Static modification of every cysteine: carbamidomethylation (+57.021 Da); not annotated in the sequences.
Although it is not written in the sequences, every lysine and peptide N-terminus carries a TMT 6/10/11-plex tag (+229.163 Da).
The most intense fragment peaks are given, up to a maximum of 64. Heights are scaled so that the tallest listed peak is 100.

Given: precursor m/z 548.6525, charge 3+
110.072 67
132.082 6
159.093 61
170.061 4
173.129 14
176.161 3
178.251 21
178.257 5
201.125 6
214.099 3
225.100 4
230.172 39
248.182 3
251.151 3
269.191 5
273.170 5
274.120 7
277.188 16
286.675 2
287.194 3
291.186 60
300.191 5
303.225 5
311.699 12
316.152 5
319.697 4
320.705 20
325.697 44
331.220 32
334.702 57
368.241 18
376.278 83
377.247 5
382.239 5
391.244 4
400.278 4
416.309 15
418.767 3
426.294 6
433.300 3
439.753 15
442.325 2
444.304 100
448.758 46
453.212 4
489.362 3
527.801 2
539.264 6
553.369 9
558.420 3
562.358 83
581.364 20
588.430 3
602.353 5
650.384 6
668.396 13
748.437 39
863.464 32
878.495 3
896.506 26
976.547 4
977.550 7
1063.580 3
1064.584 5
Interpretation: TLHSLDWWK
How sure: confident
Formula: C73[13C]8H120N16[15N]2O18
Error: +7.3 ppm
Explained intensity: 83%
Cleavages seen: 8 of 8
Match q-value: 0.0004
Organism: Desulfitobacterium hafniense
Observed mass: 1642.936 Da
Order taken from the database: none
Labelled peaks: 376.278 = y1, 562.358 = y2, 748.437 = y3, 863.464 = y4, 976.547 = y5, 1063.580 = y6, 331.220 = b1, 444.304 = b2, 581.364 = b3, 291.186 = b3^2, 668.396 = b4, 334.702 = b4^2, 391.244 = b5^2, 896.506 = b6, 448.758 = b6^2, 273.170 = y2-NH3^2, 426.294 = b2-H2O, 650.384 = b4-H2O, 325.697 = b4-H2O^2, 382.239 = b5-H2O^2, 878.495 = b6-H2O, 439.753 = b6-H2O^2, 1064.584 = b7-H2O, 303.225 = a1, 416.309 = a2, 553.369 = a3, 173.129 = int SL-CO, 201.125 = int SL, 225.100 = int HS, 251.151 = int LH, 316.152 = int SLD, 453.212 = int HSLD, 110.072 = Imm-H, 159.093 = Imm-W, 230.172 = cleaved tag

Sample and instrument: Organism: Desulfitobacterium hafniense DCB-2. The sample: strain: DCB-2; material: cells; extract: OFF-Gel peptide fraction; fraction: 09. Protein digestion was performed with trypsin. Run on Orbitrap Fusion Lumos, fragmented with HCD.